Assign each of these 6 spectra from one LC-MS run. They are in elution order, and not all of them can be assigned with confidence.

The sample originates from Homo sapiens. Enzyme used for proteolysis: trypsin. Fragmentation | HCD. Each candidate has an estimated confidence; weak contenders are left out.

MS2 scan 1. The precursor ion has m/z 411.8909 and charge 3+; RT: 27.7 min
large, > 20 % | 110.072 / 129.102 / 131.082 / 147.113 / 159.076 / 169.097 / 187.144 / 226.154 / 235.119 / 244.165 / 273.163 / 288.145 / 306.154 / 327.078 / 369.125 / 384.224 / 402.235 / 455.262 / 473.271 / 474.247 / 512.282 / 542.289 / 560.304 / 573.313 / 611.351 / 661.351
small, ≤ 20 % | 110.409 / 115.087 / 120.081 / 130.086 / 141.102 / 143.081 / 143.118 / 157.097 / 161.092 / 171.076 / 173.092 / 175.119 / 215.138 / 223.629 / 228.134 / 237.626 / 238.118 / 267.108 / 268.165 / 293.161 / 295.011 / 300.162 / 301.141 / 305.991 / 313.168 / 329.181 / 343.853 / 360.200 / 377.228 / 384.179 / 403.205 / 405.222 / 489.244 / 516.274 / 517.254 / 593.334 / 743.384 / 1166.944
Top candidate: APHPAVTSAGTPK, 0.99
Modified residues: none | Calculated mass: 1232.6513 Da | Cleavages seen: 10 of 12 | Residues the ladder does not order: A1-P2, G10-T11
Peak identities:
- H immonium, 110.072
- y1-18, 129.102
- y1-17, 130.086
- int. SA-28, 131.082
- a2, 141.102
- y1, 147.113
- int. SA, 159.076
- b2, 169.097
- y2-18, 226.154
- y5-18^2, 228.134
- int. PH, 235.119
- b5^2, 237.626
- y2, 244.165
- int. PAV, 268.165
- b3-18, 288.145
- b3, 306.154
- y4-18, 384.224
- y4, 402.235
- b4, 403.205
- int. HPAV, 405.222
- y5-18, 455.262
- y5, 473.271
- b5, 474.247
- y6-18, 542.289
- y6, 560.304
- b6, 573.313
- y7, 661.351
- b8-18, 743.384

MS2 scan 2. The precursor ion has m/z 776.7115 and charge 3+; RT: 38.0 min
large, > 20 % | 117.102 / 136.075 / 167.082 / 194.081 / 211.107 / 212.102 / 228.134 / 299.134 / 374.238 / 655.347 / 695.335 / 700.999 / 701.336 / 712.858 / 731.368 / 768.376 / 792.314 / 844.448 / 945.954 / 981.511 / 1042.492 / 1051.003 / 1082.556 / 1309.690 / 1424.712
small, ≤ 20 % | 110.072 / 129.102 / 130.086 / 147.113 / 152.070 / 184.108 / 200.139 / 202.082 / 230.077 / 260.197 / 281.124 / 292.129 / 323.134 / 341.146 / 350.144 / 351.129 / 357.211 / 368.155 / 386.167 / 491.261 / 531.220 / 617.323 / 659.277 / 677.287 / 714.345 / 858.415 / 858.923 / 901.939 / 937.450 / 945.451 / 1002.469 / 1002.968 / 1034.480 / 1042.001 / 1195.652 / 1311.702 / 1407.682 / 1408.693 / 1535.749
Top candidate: VQPNSSYQN[+0.9840]NITHLNNENLK, 0.98
Modified residues: deamidation on N9 | Calculated mass: 2327.1142 Da | Cleavages seen: 16 of 19 | Residues the ladder does not order: V1-Q2, Y7-Q8, N16-E17
Peak identities:
- H immonium, 110.072
- y1-18, 129.102
- y1-17, 130.086
- Y immonium, 136.075
- y1, 147.113
- int. PN-28, 184.108
- a2, 200.139
- int. NS, 202.082
- b2-17, 211.107
- int. PN, 212.102
- b2, 228.134
- int. N[+0.9840]N, 230.077
- y2, 260.197
- int. PNS-18, 281.124
- int. YQ, 292.129
- int. PNS, 299.134
- y3-17, 357.211
- y3, 374.238
- int. PNSS, 386.167
- y8^2, 491.261
- y5, 617.323
- y11^2, 655.347
- int. PNSSYQ, 677.287
- y18^3, 700.999
- y18^3 iso1, 701.336
- y12^2, 712.858
- y6-17, 714.345
- y6, 731.368
- y13-17^2, 768.376
- y7, 844.448
- y14^2, 858.415
- y14^2 iso1, 858.923
- y15^2, 901.939
- y16^2, 945.451
- y16^2 iso1, 945.954
- y8, 981.511
- y17^2, 1002.469
- y17^2 iso1, 1002.968
- y18-18^2, 1042.001
- y18-17^2, 1042.492
- y18^2, 1051.003
- y9, 1082.556
- y10, 1195.652
- y11, 1309.690
- y12-17, 1407.682
- y12-17 iso1, 1408.693
- y12, 1424.712
- y13-17, 1535.749

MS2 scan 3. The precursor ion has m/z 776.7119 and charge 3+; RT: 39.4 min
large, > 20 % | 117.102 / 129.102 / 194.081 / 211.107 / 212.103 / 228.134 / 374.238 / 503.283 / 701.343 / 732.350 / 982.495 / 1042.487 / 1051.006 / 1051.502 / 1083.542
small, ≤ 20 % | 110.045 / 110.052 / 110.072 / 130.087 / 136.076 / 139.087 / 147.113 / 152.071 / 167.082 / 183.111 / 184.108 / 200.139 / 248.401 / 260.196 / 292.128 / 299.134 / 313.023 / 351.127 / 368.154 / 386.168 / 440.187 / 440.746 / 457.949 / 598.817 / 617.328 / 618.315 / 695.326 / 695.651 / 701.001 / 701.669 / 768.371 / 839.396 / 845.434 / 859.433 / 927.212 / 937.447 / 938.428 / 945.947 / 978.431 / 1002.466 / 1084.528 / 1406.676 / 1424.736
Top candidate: VQPNSSYQNNITHLN[+0.9840]NENLK, 0.50; VQPNSSYQNNITHLNN[+0.9840]ENLK, 0.45
Peak identities for the leading candidate:
- H immonium, 110.072
- y1-18, 129.102
- y1-17, 130.087
- Y immonium, 136.076
- y1, 147.113
- int. PN-28, 184.108
- a2, 200.139
- b2-17, 211.107
- int. PN, 212.103
- b2, 228.134
- y2, 260.196
- int. YQ, 292.128
- int. PNS, 299.134
- y3, 374.238
- int. PNSS, 386.168
- y4, 503.283
- y10^2, 598.817
- y5, 617.328
- y18^3, 701.001
- y6, 732.350
- y13-17^2, 768.371
- y7, 845.434
- y8, 982.495
- y17^2, 1002.466
- y18-17^2, 1042.487
- y18^2, 1051.006
- y18^2 iso1, 1051.502
- y9, 1083.542

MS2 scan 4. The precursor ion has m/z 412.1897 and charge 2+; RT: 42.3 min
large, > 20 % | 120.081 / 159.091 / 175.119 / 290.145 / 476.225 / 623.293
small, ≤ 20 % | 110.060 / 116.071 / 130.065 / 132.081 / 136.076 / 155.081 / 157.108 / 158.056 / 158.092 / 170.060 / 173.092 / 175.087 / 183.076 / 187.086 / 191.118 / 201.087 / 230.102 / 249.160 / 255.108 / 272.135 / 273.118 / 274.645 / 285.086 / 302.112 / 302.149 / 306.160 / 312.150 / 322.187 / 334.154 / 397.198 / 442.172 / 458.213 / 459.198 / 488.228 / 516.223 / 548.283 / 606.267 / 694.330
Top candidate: EAFWDR, 0.99
Modified residues: none | Calculated mass: 822.3661 Da | Cleavages seen: 5 of 5 | Residues the ladder does not order: none
Peak identities:
- F immonium, 120.081
- y1-18, 157.108
- y1-17, 158.092
- W immonium, 159.091
- a2, 173.092
- y1, 175.119
- b2-18, 183.076
- b2, 201.087
- y2-18, 272.135
- y2-17, 273.118
- y2, 290.145
- int. WD, 302.112
- int. FW-28, 306.160
- y4^2, 312.150
- int. FW, 334.154
- y3-18, 458.213
- y3-17, 459.198
- y3, 476.225
- b4-18, 516.223
- y4-17, 606.267
- y4, 623.293
- y5, 694.330

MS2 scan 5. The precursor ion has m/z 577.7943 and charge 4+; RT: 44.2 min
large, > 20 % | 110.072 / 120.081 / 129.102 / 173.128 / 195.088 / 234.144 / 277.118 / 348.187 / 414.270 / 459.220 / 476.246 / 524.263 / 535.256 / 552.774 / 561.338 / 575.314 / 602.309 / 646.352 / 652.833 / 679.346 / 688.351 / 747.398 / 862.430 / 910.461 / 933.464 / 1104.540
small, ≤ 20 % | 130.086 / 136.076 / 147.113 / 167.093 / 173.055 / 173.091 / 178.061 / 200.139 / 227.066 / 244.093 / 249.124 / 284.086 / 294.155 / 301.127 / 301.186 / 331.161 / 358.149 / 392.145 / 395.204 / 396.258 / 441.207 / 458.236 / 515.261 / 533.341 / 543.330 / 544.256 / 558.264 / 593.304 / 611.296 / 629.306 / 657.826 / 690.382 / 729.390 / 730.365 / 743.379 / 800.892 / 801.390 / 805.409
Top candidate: KATLFEDGAATVGHYTAVQNSK, 0.99
Modified residues: none | Calculated mass: 2307.1495 Da | Cleavages seen: 20 of 21 | Residues the ladder does not order: K1-A2
Peak identities:
- H immonium, 110.072
- F immonium, 120.081
- y1-18, 129.102
- y1-17, 130.086
- Y immonium, 136.076
- y1, 147.113
- int. GH-28, 167.093
- int. DG, 173.055
- int. AT, 173.091
- int. GH, 195.088
- b2, 200.139
- y2, 234.144
- int. DGA, 244.093
- int. FE-28, 249.124
- int. FE, 277.118
- int. VGH, 294.155
- int. HY, 301.127
- b3, 301.186
- y3-17, 331.161
- y3, 348.187
- int. GHY, 358.149
- int. FED, 392.145
- int. TVGH, 395.204
- b4-18, 396.258
- b4, 414.270
- y4-18, 458.236
- y4-17, 459.220
- y4, 476.246
- y9-18^2, 515.261
- y9^2, 524.263
- a5, 533.341
- b5-18, 543.330
- y10-17^2, 544.256
- y10^2, 552.774
- b5, 561.338
- y5, 575.314
- y11-18^2, 593.304
- y11^2, 602.309
- y6, 646.352
- y12^2, 652.833
- y13-18^2, 679.346
- y13^2, 688.351
- b6, 690.382
- y7-18, 729.390
- y7-17, 730.365
- y15-18^2, 743.379
- y7, 747.398
- y16-18^2, 800.892
- y16-18^2 iso1, 801.390
- b7, 805.409
- b8, 862.430
- y8, 910.461
- b9, 933.464
- y10, 1104.540

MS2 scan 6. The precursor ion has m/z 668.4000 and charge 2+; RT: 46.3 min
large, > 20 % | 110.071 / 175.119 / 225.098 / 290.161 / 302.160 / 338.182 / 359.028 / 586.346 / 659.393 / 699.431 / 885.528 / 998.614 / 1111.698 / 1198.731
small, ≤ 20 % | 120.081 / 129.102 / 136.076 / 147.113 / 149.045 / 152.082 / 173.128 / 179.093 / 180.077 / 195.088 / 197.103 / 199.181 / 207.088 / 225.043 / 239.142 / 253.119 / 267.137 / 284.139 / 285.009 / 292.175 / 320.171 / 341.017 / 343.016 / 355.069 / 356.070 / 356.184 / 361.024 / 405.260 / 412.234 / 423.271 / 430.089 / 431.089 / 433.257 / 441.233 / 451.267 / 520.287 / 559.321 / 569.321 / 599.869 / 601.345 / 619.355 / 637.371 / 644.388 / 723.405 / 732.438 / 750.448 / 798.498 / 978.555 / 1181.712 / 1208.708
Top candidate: HSIISVLPWKR, 0.99
Modified residues: none | Calculated mass: 1334.7823 Da | Cleavages seen: 8 of 10 | Residues the ladder does not order: P8-K10
Peak identities:
- H immonium, 110.071
- y1, 175.119
- a2, 197.103
- b2-18, 207.088
- b2, 225.098
- int. PW, 284.139
- b3-18, 320.171
- b3, 338.182
- int. PWK, 412.234
- a4, 423.271
- b4-18, 433.257
- b4, 451.267
- b5-18, 520.287
- y4-17, 569.321
- y4, 586.346
- y10^2, 599.869
- b6-18, 619.355
- b6, 637.371
- prec-18^2, 659.393
- y5, 699.431
- b7-18, 732.438
- b7, 750.448
- y6, 798.498
- y7, 885.528
- y8, 998.614
- y9, 1111.698
- y10-17, 1181.712
- y10, 1198.731